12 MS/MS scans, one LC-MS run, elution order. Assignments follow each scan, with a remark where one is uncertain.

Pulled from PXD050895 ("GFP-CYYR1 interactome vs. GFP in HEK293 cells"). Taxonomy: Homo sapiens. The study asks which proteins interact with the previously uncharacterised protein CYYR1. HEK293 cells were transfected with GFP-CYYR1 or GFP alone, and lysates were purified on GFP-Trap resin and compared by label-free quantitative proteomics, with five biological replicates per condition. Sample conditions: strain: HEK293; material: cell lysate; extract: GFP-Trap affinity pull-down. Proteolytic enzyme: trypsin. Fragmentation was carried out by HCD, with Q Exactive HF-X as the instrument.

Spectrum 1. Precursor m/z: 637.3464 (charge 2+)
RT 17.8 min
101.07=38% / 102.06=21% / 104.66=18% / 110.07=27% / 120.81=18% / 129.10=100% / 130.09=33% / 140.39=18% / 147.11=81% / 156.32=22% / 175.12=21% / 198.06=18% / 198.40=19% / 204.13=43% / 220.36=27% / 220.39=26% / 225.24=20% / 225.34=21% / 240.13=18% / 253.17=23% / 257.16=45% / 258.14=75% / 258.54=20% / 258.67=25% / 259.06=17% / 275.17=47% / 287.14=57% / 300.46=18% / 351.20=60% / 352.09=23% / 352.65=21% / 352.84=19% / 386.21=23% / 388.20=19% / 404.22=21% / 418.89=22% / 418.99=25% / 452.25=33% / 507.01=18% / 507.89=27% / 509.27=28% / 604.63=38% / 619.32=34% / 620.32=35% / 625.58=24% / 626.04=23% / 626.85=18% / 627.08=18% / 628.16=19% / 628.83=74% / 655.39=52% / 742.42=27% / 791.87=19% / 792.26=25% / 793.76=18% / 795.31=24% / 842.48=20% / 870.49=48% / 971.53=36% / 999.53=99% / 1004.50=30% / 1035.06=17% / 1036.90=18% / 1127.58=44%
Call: IRATVNSQEQK
ID confidence: 99%
PTMs: none | Monoisotopic mass: 1272.6786 Da | Matched intensity: 45% | Backbone bonds with an ion: 6 of 10
Peak assignments: [(101.07, "Q immonium"), (102.06, "E immonium"), (129.10, "y1-H2O"), (130.09, "y1-NH3"), (147.11, "y1"), (253.17, "b2-NH3"), (257.16, "y2-H2O"), (258.14, "y2-NH3"), (275.17, "y2"), (386.21, "y3-H2O"), (404.22, "y3"), (628.83, "prec-NH3^2+"), (655.39, "b6"), (742.42, "b7"), (870.49, "b8"), (971.53, "a9"), (999.53, "b9"), (1004.50, "y9"), (1127.58, "b10")]

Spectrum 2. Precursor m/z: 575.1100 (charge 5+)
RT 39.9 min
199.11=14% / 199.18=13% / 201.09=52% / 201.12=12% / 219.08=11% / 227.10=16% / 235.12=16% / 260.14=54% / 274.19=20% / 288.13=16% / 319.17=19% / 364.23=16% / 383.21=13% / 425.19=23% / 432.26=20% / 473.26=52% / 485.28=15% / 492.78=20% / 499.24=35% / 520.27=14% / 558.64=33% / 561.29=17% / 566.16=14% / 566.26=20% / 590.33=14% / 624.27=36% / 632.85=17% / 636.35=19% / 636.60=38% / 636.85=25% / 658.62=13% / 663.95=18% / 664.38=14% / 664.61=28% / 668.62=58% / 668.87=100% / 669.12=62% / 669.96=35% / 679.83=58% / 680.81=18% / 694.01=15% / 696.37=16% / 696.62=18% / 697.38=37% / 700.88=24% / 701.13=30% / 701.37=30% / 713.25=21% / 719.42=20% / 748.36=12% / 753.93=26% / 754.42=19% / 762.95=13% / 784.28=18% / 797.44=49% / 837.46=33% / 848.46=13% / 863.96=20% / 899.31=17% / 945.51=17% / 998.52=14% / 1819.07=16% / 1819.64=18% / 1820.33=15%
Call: AEENAQRLTGKPGQVLPHPELCTVRK
ID confidence: 60%
Peak assignments: [(201.09, "b2"), (473.26, "y8^2+"), (558.64, "y15^3+"), (590.33, "y10^2+"), (719.42, "y6"), (837.46, "y15^2+"), (848.46, "y7"), (945.51, "y8")]

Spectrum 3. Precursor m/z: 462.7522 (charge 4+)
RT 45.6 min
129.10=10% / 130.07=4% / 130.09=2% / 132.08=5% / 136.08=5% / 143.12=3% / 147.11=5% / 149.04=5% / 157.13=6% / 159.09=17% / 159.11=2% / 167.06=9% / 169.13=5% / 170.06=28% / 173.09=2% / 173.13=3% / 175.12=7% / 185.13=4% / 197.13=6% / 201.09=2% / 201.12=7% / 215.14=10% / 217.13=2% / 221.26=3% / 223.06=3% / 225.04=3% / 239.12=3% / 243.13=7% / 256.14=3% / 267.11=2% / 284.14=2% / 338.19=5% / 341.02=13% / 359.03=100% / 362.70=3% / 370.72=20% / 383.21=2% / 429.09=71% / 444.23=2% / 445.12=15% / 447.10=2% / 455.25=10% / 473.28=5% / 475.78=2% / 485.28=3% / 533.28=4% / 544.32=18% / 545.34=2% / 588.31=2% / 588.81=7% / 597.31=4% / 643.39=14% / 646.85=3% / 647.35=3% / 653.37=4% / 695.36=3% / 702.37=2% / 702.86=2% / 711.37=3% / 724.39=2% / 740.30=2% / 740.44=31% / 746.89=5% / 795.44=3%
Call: LELAEVQDNYKELKR
ID confidence: 90%
PTMs: none | Monoisotopic mass: 1846.9789 Da | Matched intensity: 11% | Backbone bonds with an ion: 9 of 14 | Organism: Homo sapiens
Peak assignments: [(136.08, "Y immonium"), (175.12, "y1"), (215.14, "a2"), (243.13, "b2"), (475.78, "y7^2+"), (533.28, "y8^2+"), (545.34, "y4"), (588.31, "y9-H2O^2+"), (597.31, "y9^2+"), (646.85, "y10^2+"), (647.35, "y10^2+ isotope"), (702.37, "y11-H2O^2+"), (702.86, "y11-NH3^2+"), (711.37, "y11^2+"), (746.89, "y12^2+")]

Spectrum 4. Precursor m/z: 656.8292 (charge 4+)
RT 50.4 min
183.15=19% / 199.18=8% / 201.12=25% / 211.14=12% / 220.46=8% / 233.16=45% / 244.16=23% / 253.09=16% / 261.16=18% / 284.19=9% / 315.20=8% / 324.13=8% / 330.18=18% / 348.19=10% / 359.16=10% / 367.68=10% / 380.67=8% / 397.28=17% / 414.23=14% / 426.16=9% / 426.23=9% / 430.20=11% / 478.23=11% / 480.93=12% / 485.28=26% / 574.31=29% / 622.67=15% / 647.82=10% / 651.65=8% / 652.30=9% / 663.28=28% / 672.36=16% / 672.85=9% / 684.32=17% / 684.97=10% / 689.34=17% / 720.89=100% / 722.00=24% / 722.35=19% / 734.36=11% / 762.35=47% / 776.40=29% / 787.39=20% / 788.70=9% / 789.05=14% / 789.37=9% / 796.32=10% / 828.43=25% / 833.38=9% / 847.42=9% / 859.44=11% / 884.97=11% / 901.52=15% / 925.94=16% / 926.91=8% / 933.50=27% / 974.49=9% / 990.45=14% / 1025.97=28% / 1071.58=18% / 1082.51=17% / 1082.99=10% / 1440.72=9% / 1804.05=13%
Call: IFSIIAEGEMHEAIKHEDPCAKR
ID confidence: 90%
PTMs: none | Monoisotopic mass: 2623.2887 Da | Matched intensity: 22% | Backbone bonds with an ion: 9 of 22 | Organism: Homo sapiens
Peak assignments: [(233.16, "a2"), (261.16, "b2"), (330.18, "b3-H2O"), (348.19, "b3"), (478.23, "y8^2+"), (574.31, "y5"), (684.32, "y18^3+"), (689.34, "y6"), (925.94, "y16^2+"), (990.45, "y17^2+"), (1025.97, "y18^2+"), (1082.51, "y19^2+")]

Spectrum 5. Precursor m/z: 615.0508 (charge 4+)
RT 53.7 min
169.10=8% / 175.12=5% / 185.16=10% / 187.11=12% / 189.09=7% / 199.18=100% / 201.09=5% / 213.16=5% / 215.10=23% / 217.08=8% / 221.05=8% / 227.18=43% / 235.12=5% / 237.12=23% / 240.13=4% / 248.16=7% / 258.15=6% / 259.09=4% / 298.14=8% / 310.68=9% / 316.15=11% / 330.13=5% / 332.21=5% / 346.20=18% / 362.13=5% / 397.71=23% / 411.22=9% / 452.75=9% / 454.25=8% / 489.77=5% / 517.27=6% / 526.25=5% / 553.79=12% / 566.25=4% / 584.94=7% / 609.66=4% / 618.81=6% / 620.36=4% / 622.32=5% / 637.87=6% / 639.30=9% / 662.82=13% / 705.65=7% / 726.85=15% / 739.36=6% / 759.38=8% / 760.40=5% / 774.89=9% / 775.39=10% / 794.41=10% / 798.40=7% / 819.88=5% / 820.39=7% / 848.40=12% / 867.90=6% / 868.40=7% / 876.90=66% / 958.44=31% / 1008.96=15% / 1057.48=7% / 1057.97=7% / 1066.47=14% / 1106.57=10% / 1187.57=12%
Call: IIVDTYGGWGAHGGGAFSGKDYTK
ID confidence: 99%
PTMs: none | Monoisotopic mass: 2456.1761 Da | Matched intensity: 64% | Backbone bonds with an ion: 14 of 23
Peak assignments: [(185.16, "internal-IV-CO"), (187.11, "internal-VD-CO"), (189.09, "internal-DT-CO"), (199.18, "a2"), (213.16, "internal-IV"), (215.10, "internal-VD"), (217.08, "internal-DT"), (227.18, "b2"), (248.16, "y2"), (298.14, "internal-VDT-H2O"), (316.15, "internal-VDT"), (411.22, "y3"), (526.25, "y4"), (584.94, "y18^3+"), (639.30, "y19^3+"), (662.82, "y13^2+"), (726.85, "y15^2+"), (798.40, "y7"), (819.88, "y16^2+"), (848.40, "y17^2+"), (867.90, "y18-H2O^2+"), (868.40, "y18-NH3^2+"), (876.90, "y18^2+"), (958.44, "y19^2+"), (1008.96, "y20^2+"), (1057.48, "y21-H2O^2+"), (1057.97, "y21-NH3^2+"), (1066.47, "y21^2+"), (1187.57, "y12")]
Apparently also in the isolation window: HRLVNACLAEELPHIHAFEQK/4 at m/z 614.57, with b5 620.36, y5 622.32, y6 759.38, b7 794.41, y9 1106.57

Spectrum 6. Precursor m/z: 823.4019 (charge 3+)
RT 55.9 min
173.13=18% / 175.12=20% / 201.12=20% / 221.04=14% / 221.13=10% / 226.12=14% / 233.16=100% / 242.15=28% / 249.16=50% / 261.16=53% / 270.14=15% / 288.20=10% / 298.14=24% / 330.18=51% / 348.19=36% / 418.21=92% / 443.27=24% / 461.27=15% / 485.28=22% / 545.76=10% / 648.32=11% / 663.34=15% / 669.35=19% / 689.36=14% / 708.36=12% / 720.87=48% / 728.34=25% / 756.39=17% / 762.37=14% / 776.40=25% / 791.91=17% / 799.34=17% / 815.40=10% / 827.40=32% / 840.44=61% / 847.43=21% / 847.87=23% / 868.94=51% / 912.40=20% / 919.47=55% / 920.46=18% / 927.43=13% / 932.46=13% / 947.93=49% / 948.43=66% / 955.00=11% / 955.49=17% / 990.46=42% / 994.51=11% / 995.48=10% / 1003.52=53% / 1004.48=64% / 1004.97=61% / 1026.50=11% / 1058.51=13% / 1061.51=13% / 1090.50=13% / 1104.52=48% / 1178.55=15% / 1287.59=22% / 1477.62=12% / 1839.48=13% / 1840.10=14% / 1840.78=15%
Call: IFSIIAEGEMHEAIKHEDPCAK
ID confidence: 90%
PTMs: none | Monoisotopic mass: 2467.1876 Da | Matched intensity: 37% | Backbone bonds with an ion: 9 of 21 | Organism: Homo sapiens
Peak assignments: [(201.12, "y2-NH3"), (233.16, "a2"), (261.16, "b2"), (330.18, "b3-H2O"), (348.19, "b3"), (418.21, "y4"), (443.27, "b4-H2O"), (461.27, "b4"), (762.37, "b14-H2O^2+"), (799.34, "y7"), (847.87, "y15^2+"), (912.40, "y16^2+"), (927.43, "y8"), (947.93, "y17^2+"), (948.43, "y17^2+ isotope"), (1104.52, "y20^2+")]
Apparently also in the isolation window: VSFQHEVYPAEPATGPAAPSQELEERPLSR/4 at m/z 823.91, with y1 175.12, b6 728.34, b7 827.40, b8 990.46, b11 1287.59

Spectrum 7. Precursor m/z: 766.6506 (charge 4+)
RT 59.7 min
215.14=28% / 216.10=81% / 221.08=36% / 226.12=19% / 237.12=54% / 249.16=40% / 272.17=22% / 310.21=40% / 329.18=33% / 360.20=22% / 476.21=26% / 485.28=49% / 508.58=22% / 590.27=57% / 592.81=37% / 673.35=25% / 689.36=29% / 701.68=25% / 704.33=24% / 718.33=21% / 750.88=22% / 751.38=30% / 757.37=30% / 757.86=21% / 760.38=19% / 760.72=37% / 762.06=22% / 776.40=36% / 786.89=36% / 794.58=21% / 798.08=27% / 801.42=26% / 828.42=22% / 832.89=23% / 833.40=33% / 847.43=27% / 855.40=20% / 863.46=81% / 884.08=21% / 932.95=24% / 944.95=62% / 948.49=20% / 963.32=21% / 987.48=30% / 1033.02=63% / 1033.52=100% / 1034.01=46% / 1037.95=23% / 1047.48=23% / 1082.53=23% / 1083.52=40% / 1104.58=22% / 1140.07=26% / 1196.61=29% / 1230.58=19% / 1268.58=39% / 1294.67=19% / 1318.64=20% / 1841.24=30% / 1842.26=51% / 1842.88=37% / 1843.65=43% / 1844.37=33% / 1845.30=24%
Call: ISQM(ox)PVILTPLHFDRDPLQKQPSCQR
ID confidence: 90%
PTMs: oxidation on M4 | Monoisotopic mass: 3062.5794 Da | Matched intensity: 32% | Backbone bonds with an ion: 9 of 25 | Organism: Homo sapiens
Peak assignments: [(310.21, "internal-PVI"), (329.18, "b3"), (476.21, "b4"), (590.27, "y5"), (592.81, "y10^2+"), (718.33, "y6"), (760.38, "y19^3+"), (760.72, "y19^3+ isotope"), (798.08, "y20^3+"), (828.42, "y7-H2O"), (863.46, "y22^3+"), (1033.02, "y17^2+"), (1033.52, "y17^2+ isotope"), (1083.52, "y18^2+"), (1140.07, "y19^2+"), (1196.61, "y20^2+"), (1294.67, "y22^2+")]

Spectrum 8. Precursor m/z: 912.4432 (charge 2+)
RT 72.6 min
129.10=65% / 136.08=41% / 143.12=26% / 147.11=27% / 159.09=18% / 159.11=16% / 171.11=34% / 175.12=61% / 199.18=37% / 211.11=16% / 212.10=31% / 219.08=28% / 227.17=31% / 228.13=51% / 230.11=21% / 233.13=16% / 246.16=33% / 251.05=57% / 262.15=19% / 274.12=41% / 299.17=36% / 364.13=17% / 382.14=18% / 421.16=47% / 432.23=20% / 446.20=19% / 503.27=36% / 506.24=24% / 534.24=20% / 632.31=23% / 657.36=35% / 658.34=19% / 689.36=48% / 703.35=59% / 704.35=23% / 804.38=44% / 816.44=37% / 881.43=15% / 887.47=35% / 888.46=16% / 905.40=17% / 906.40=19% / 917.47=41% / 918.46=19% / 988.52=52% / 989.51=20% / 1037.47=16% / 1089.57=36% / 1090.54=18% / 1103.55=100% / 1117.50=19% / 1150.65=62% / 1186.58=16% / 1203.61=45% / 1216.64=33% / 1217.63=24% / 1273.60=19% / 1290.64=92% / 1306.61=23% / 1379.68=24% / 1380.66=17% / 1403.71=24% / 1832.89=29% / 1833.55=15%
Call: AVCM(ox)LSNTTAIAEAWAR
ID confidence: 99%
PTMs: oxidation on M4 | Monoisotopic mass: 1822.8706 Da | Matched intensity: 38% | Backbone bonds with an ion: 15 of 16
Peak assignments: [(143.12, "a2"), (159.09, "W immonium"), (171.11, "b2"), (175.12, "y1"), (246.16, "y2"), (274.12, "b3"), (421.16, "b4"), (432.23, "y3"), (503.27, "y4"), (506.24, "a5"), (534.24, "b5"), (632.31, "y5"), (703.35, "y6"), (816.44, "y7"), (887.47, "y8"), (988.52, "y9"), (1089.57, "y10"), (1186.58, "y11-NH3"), (1203.61, "y11"), (1273.60, "y12-NH3"), (1290.64, "y12")]

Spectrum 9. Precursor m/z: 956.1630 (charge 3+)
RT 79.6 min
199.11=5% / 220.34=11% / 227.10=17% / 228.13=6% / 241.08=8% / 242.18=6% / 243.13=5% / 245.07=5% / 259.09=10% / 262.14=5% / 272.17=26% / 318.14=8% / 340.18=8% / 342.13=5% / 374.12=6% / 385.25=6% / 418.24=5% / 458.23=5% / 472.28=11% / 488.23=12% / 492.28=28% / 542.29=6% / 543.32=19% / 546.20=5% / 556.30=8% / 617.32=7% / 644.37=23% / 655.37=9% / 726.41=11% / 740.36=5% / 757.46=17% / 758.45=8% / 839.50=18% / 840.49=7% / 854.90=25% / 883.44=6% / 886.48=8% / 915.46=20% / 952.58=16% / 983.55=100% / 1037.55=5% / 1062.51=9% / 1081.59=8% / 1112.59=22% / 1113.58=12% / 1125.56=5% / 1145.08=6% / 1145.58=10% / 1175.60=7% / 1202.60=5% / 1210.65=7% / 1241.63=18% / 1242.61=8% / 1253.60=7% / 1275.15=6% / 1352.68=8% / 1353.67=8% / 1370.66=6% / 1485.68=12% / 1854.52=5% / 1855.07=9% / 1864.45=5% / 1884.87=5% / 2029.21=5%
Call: VAM(ox)FLTDSNNIKEVLLFPAMKPEDK
ID confidence: 90%
PTMs: oxidation on M3 | Monoisotopic mass: 2865.4656 Da | Matched intensity: 13% | Backbone bonds with an ion: 8 of 24 | Organism: Homo sapiens
Peak assignments: [(262.14, "y2"), (318.14, "b3"), (458.23, "y8^2+"), (488.23, "y4"), (740.36, "b13^2+"), (915.46, "y8"), (1062.51, "y9"), (1145.08, "y20^2+"), (1145.58, "y20^2+ isotope"), (1175.60, "y10"), (1275.15, "y22^2+")]

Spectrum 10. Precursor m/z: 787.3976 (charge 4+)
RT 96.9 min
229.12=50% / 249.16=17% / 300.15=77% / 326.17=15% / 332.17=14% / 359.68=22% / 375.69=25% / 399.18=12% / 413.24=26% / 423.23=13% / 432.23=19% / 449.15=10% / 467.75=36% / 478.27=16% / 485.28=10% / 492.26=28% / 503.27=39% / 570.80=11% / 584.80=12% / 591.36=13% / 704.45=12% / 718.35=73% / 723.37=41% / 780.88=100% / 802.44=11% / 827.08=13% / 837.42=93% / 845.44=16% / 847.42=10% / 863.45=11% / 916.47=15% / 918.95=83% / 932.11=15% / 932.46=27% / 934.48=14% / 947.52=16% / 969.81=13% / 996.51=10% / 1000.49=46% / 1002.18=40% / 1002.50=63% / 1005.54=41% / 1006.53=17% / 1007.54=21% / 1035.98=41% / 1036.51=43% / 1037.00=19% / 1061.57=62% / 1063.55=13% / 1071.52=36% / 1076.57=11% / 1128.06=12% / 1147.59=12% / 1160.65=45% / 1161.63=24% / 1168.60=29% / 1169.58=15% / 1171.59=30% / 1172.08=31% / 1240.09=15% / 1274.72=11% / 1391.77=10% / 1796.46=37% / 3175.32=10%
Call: AAPLDSIHSLAAYYIDCIRQVQPEGPYR
ID confidence: 99%
PTMs: none | Monoisotopic mass: 3145.5655 Da | Matched intensity: 43% | Backbone bonds with an ion: 15 of 27 | Organism: Homo sapiens
Peak assignments: [(326.17, "internal-PLD"), (359.68, "y6^2+"), (492.26, "y4"), (503.27, "b10^2+"), (718.35, "y6"), (723.37, "y12^2+"), (780.88, "y13^2+"), (827.08, "y21^3+"), (837.42, "y14^2+"), (918.95, "y15^2+"), (932.11, "y24^3+"), (969.81, "y25^3+"), (1000.49, "y16^2+"), (1002.18, "y26^3+"), (1005.54, "b10"), (1071.52, "y18^2+"), (1076.57, "b11"), (1128.06, "y19^2+"), (1147.59, "b12"), (1171.59, "y20^2+")]
Apparently also in the isolation window: DLALVNDQLLGFVR/2 at m/z 786.94, with b2 229.12, b3 300.15, y4 478.27, y5 591.36, y6 704.45, y8 947.52, y9 1061.57

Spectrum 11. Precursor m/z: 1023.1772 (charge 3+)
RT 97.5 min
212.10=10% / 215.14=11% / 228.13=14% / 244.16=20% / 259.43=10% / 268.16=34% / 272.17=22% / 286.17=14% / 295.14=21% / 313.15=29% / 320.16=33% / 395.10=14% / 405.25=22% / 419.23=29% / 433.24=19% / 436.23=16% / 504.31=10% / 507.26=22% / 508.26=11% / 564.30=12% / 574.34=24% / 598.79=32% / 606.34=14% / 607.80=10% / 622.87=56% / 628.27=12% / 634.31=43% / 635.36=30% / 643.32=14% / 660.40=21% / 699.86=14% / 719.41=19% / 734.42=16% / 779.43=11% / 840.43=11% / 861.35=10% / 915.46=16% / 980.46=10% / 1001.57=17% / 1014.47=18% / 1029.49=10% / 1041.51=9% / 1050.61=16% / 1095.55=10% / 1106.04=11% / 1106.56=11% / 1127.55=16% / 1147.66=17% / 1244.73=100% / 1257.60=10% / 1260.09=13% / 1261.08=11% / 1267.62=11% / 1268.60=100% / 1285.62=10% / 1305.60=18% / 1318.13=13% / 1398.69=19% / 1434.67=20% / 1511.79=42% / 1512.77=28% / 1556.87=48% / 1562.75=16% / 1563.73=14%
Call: ITAFVPNDGCLNFIEENDEVLVAGFGRK
ID confidence: 90%
PTMs: none | Monoisotopic mass: 3066.5121 Da | Matched intensity: 27% | Backbone bonds with an ion: 8 of 27 | Organism: Homo sapiens
Peak assignments: [(215.14, "b2"), (228.13, "internal-VAG"), (268.16, "b3-H2O"), (286.17, "b3"), (320.16, "internal-TAF"), (405.25, "a4"), (433.24, "b4"), (635.36, "y6"), (734.42, "y7"), (840.43, "b8-H2O"), (915.46, "b9"), (1260.09, "y23-NH3^2+"), (1268.60, "y23^2+"), (1318.13, "y24^2+"), (1562.75, "y14")]

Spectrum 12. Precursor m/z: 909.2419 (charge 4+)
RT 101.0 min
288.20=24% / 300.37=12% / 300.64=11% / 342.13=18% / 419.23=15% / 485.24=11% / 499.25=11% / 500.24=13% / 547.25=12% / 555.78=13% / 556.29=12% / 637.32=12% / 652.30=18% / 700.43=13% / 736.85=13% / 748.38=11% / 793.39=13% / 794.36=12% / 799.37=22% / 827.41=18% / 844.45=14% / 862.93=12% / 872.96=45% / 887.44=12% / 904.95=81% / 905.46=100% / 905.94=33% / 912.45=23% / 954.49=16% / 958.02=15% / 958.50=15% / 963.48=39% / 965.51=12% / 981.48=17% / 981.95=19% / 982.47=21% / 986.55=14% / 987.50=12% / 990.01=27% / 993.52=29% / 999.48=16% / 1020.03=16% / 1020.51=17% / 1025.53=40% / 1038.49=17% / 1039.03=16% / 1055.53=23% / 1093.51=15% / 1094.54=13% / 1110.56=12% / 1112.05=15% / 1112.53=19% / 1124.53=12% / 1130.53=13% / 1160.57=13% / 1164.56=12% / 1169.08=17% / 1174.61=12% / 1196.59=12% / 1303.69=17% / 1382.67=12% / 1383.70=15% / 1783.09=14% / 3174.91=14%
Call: KLTPFIIQENLNLALNSASAIGCHVVNIGAEDLR
ID confidence: 90%
PTMs: none | Monoisotopic mass: 3632.9349 Da | Matched intensity: 21% | Backbone bonds with an ion: 13 of 33 | Organism: Homo sapiens
Peak assignments: [(288.20, "y2"), (499.25, "y14^3+"), (700.43, "b6"), (748.38, "y14^2+"), (827.41, "y16^2+"), (862.93, "y17^2+"), (887.44, "y8"), (954.49, "b27^3+"), (963.48, "y19^2+"), (1020.03, "y20^2+"), (1055.53, "y21^2+"), (1112.05, "y22^2+"), (1160.57, "y23-NH3^2+"), (1169.08, "y23^2+"), (1382.67, "y13")]